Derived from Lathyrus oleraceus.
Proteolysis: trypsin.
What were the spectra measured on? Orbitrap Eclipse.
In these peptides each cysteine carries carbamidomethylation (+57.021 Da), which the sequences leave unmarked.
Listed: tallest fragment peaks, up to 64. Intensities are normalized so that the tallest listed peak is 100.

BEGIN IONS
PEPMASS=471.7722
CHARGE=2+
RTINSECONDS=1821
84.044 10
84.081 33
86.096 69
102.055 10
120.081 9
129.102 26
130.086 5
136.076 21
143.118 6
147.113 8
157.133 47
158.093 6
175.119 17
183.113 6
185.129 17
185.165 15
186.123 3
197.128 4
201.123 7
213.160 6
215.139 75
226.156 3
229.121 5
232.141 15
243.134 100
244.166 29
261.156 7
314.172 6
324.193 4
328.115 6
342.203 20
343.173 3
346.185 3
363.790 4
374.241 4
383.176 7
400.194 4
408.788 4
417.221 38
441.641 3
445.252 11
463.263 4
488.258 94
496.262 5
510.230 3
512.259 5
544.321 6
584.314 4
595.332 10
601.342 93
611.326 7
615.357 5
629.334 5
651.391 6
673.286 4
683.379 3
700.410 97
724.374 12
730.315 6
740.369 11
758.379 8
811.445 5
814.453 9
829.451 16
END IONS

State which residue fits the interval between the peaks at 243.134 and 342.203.
Peak-to-peak difference 99.069; matches valine (V), residue mass 99.068.

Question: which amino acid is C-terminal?
R = arginine.

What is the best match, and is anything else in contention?
* LEVLAGNAR (prob. 99%)

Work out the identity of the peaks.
{"243.134": "b2", "700.410": "y7", "488.258": "y5", "601.342": "y6", "215.139": "a2", "86.096": "immonium L/I", "157.133": "internal LA-28", "417.221": "y4", "342.203": "b3", "185.129": "internal LA", "175.119": "y1", "829.451": "y8", "185.165": "internal VL-28", "84.044": "immonium E-18", "102.055": "immonium E", "158.093": "y1-17", "213.160": "internal VL", "811.445": "y8-18", "324.193": "b3-18", "584.314": "y6-17", "400.194": "y4-17", "463.263": "p-17^2", "343.173": "y3-17", "683.379": "y7-17"}

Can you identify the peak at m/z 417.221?
m/z 417.221 is assigned as y4, that is, the last 4 residues (GNAR), charge 1+.